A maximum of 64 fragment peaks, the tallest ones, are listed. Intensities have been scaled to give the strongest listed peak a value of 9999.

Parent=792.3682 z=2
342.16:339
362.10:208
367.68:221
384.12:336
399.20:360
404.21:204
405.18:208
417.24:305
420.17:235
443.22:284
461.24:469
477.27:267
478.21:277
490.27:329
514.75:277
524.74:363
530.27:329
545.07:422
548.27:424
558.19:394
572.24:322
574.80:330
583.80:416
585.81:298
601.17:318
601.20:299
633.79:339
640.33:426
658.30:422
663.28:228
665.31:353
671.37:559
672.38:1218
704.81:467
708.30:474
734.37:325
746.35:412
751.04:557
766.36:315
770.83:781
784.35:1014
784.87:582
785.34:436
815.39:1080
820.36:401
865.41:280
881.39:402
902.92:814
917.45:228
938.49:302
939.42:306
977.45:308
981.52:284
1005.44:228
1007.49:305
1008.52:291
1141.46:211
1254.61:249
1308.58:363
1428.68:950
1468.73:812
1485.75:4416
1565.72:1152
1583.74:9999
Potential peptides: {"KSSTGSPTS[+79.9663]PINAEK": "leaning"}
Matched peaks:
ion	m/z
y6+	671.37
y8+ +TS[+79.9663]	939.42
b4+	404.21
b5+ +G	461.24
b6+ +S	548.27
b8+ +PT	746.35
b13+	1308.58
y7-H2O+	820.36
y9-H3PO4+	938.49
b5-H2O+	443.22
b9-H3PO4+	815.39
precursor+	1583.74

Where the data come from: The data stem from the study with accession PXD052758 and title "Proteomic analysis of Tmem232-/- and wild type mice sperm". Species: Mus musculus. Experimental condition: material: sperm from caudal epididymis; time: 8 weeks old; multiplexed genotypes: Tmem232 knockout and wild type. The protein sample was treated with trypsin for digestion. Tandem mass spectra were obtained on timsTOF Pro. Fragments with a clear isotope pattern were recalculated as singly charged ions.